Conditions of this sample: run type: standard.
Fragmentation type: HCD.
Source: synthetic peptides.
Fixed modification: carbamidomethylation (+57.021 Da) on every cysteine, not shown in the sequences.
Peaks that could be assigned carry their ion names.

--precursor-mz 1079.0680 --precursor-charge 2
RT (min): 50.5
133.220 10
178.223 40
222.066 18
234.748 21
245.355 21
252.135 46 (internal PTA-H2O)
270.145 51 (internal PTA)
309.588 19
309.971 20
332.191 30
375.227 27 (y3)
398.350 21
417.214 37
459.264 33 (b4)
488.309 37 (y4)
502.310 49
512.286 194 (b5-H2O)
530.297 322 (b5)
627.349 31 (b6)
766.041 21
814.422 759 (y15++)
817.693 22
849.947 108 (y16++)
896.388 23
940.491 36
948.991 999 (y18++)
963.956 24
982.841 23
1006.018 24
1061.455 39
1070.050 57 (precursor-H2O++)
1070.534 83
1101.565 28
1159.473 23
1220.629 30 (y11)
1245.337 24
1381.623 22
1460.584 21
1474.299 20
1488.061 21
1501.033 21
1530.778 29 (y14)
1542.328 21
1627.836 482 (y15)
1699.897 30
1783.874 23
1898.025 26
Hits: {"FLPTAPPNVMSQADTVILDK": "90%"}
Mods: none | Formula: C97H157N23O30S | Calculated mass: 2156.1187 Da | Mass error: +1.3 ppm | Explained intensity: 79% | Cleavages seen: 7 of 19 | Observed mass: 2156.121 Da | Order taken from the database: F1-L2, P3-T4, P7-V9, M10-V16, L18-K20